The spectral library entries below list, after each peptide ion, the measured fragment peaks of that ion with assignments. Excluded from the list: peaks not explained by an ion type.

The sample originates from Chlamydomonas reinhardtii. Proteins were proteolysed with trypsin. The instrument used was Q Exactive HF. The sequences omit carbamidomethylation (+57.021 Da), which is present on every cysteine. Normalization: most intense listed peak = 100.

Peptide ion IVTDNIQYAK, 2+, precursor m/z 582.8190
129.103 9 y1-H2O
130.087 4 y1-NH3
136.076 9 Y immonium
147.113 7 y1
185.166 25 a2
213.161 8 b2
218.151 5 y2
242.151 6 internal-IQ
331.126 11 internal-TDN
363.167 5 internal-QYA
381.214 18 y3
444.211 15 internal-TDNI
492.252 11 y4-NH3
509.272 21 y4
736.406 17 y6
851.424 18 y7
952.478 100 y8
Probability correct: 99%

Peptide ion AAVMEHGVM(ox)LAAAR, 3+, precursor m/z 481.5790
110.072 6 H immonium
115.087 5 a2
175.119 9 y1
317.195 6 y3
388.232 16 y4
398.151 5 internal-MEH
439.254 32 y9-CH4SO^2
471.252 36 y9^2
501.314 16 y5
526.771 4 y10-H2O^2
569.299 13 y11-CH4SO^2
584.355 21 y6-CH4SO
601.292 9 y11^2
648.343 12 y6
683.419 15 y7-CH4SO
740.442 100 y8-CH4SO
804.440 44 y8
877.500 27 y9-CH4SO
1006.536 12 y10-CH4SO
Probability correct: 99%

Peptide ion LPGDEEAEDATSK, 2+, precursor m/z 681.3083
129.102 4 y1-H2O
147.113 2 y1
155.082 4 internal-PG
234.146 7 y2
270.110 11 internal-PGD
383.194 5 b4
399.150 5 internal-PGDE
406.225 8 y4
624.764 94 y12^2
650.296 16 y6
721.340 18 y7
1151.472 100 y11
Probability correct: 99%